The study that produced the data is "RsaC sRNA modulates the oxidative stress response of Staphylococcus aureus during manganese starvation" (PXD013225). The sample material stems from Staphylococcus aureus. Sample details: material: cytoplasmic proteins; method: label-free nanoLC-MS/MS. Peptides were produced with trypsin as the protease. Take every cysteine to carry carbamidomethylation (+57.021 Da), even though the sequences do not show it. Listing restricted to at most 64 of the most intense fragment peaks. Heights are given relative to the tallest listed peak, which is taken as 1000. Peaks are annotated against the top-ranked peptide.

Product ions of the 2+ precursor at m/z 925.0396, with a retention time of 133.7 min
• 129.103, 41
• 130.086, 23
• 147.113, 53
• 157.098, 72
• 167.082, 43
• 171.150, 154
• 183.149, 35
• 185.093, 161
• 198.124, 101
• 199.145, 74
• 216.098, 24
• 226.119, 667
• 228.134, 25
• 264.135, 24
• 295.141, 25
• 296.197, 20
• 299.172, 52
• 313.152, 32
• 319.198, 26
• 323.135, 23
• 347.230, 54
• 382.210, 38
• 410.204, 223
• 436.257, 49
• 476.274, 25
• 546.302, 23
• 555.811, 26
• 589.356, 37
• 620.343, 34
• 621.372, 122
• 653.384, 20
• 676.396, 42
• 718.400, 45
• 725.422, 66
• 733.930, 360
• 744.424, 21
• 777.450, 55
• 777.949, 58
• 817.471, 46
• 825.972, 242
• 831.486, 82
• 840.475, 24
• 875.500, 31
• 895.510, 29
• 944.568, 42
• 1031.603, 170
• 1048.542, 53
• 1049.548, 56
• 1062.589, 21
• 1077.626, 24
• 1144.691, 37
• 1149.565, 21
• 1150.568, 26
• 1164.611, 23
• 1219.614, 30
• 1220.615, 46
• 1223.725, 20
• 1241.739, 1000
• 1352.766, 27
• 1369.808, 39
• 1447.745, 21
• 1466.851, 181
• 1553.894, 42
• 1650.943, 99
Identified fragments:
- y1-H2O, 129.10
- y1-NH3, 130.09
- y1, 147.11
- internal PS-CO, 157.10
- internal PS-H2O, 167.08
- a2, 171.15
- internal PS, 185.09
- internal PQ-CO, 198.12
- b2, 199.15
- internal PQ, 226.12
- internal SPQ-H2O, 295.14
- b3, 296.20
- internal SPQ, 313.15
- y3, 347.23
- internal PSPQ, 410.20
- internal PQPI, 436.26
- y4, 476.27
- y5, 589.36
- internal PSPQPI, 620.34
- y11++, 621.37
- y12-H2O++, 676.40
- y6, 718.40
- y13-NH3++, 725.42
- y13++, 733.93
- y14++, 777.45
- y14++ M+1, 777.95
- y15++, 825.97
- y7, 831.49
- y16++, 875.50
- y8, 944.57
- y9, 1031.60
- y10, 1144.69
- y11-H2O, 1223.73
- y11, 1241.74
- y12-NH3, 1352.77
- y12, 1369.81
- y13, 1466.85
- y14, 1553.89
- y15, 1650.94
Best match: VVPSPQPISIIELESIK
Posterior probability: 0.99
Mods: none
Chemical formula: C85H145N19O26
Error: +2.1 ppm
Protein match: Carbamate kinase 1 (arcC1, Q99UU0)
Protein positions: 158-174
Taxon: Staphylococcus aureus
Observed mass: 1848.065 Da
Probably mixed in: QRSGAIINLSSVVGAVGNPGQANYVATK, charge 3, m/z 924.50; its peaks: y3 319.20, b8 840.48, y10 1048.54, y12 1219.61